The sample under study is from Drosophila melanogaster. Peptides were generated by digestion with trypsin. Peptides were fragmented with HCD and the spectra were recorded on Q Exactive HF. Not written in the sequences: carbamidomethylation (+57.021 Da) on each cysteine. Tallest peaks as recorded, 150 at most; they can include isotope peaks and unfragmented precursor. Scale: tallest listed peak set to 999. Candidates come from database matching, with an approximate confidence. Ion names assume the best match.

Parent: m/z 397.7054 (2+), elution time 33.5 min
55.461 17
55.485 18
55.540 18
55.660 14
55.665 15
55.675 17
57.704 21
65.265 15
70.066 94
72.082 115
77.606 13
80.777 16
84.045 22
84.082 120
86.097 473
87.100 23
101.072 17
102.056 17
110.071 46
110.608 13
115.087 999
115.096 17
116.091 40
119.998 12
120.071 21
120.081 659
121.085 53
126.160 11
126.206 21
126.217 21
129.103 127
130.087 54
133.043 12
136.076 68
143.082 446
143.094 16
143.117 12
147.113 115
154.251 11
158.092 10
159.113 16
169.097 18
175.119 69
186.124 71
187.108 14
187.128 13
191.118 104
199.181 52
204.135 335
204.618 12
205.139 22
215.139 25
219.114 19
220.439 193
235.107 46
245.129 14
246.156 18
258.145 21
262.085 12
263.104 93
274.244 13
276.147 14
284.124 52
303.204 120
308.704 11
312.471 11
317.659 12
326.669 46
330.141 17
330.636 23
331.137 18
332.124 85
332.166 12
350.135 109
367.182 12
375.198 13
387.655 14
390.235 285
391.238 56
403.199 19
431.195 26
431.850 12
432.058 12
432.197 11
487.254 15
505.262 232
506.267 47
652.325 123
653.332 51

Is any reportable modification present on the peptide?
No, there is none to report.

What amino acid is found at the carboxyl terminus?
Lysine, symbol K.

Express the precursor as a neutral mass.
The expression (m/z − 1.00728) × 2 evaluates to 793.396 Da.

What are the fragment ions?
{"72.082": "V immonium", "84.082": "K-NH3 immonium", "115.087": "a2", "116.091": "a2 iso1", "120.081": "F immonium", "121.085": "F immonium iso1", "129.103": "y1-H2O", "130.087": "y1-NH3", "143.082": "b2", "147.113": "y1", "186.124": "y2-H2O", "187.108": "y2-NH3", "187.128": "y2-H2O iso1", "191.118": "int(AF-CO)", "204.135": "y2", "205.139": "y2 iso1", "219.114": "int(AF)", "235.107": "int(FD-CO)", "263.104": "int(FD)", "303.204": "y3", "326.669": "y6(2+)", "332.124": "int(FDS-H2O)", "350.135": "int(FDS)", "390.235": "y4", "391.238": "y4 iso1", "487.254": "y5-H2O", "505.262": "y5", "506.267": "y5 iso1", "652.325": "y6", "653.332": "y6 iso1"}

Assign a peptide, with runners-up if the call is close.
AAFDSVGK - 0.99